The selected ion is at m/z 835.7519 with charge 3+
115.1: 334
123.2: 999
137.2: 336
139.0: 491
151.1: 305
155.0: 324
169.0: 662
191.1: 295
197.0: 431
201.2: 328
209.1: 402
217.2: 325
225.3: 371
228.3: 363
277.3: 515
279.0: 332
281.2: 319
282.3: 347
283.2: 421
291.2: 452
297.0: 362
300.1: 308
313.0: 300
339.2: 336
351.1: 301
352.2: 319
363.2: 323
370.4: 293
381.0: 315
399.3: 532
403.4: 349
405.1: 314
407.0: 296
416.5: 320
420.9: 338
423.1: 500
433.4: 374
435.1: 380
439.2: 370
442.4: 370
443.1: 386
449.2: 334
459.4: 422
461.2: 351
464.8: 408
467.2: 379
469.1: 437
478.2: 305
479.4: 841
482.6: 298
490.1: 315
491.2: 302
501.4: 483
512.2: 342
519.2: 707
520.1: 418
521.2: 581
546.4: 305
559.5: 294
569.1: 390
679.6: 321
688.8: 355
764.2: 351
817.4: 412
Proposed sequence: VMSM(+15.99)VDSVLLVVDALDGPM(+15.99)PQTR [0.75]; or VM(+15.99)SMVDSVLLVVDALDGPM(+15.99)PQTR [0.15]
The site of the modification is ambiguous.
Measured neutral mass: 2504.234 Da
Fragment annotation (best match): 501.4 [y4]

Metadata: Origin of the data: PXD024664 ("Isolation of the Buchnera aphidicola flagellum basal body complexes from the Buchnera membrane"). Organism(s): Buchnera aphidicola str. APS (Acyrthosiphon pisum). Sample details: strain: APS (symbiont of Acyrthosiphon pisum); material: Buchnera cells isolated from pea aphids; host: Acyrthosiphon pisum line LSR1, 4th instar. Digestion of the proteins employed trypsin. Measurements were performed with Orbitrap Fusion as the instrument. Fragment masses are of low resolution, good to about 0.5 m/z.